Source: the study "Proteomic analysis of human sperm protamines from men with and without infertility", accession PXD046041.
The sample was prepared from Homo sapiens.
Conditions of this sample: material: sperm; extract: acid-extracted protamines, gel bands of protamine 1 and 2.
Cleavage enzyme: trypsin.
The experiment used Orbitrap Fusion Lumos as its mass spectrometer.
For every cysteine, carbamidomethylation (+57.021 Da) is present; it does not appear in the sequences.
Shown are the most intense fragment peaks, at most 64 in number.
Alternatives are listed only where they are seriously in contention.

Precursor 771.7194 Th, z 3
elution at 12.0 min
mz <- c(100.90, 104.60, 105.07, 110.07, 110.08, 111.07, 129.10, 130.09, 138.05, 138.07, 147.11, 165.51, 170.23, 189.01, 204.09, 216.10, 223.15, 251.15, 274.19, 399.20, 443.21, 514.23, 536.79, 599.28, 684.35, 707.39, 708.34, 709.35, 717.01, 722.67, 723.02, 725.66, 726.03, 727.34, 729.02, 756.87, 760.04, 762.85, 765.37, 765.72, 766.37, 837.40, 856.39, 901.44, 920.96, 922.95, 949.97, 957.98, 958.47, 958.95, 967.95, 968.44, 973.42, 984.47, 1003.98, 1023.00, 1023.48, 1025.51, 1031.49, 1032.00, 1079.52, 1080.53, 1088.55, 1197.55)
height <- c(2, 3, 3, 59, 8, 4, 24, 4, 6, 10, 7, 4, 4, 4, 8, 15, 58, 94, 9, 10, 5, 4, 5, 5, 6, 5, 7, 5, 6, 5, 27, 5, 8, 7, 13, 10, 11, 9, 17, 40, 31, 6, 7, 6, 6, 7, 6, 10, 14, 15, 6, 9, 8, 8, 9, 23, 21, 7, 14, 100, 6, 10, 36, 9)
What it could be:
1) HLGGSQQLLH(ox)NKQEGRDHDK: 35%
Peak annotations:
imm. H 110.07
imm. H+i 111.07
y1-H2O 129.10
y1-NH3 130.09
y1 147.11
int. SQ 216.10
a2 223.15
b2 251.15
y3 399.20
y4 514.23
b7 708.34
y6-H2O 709.35
y19^3 726.03
y6 727.34
precursor-H2O^3 765.72
y7 856.39
y15-NH3^2 922.95
b17^2 957.98
b17^2+i 958.47
y8 984.47
y18-H2O^2 1023.00
y18-NH3^2 1023.48
y18^2 1032.00
y19-H2O^2 1079.52
y19^2 1088.55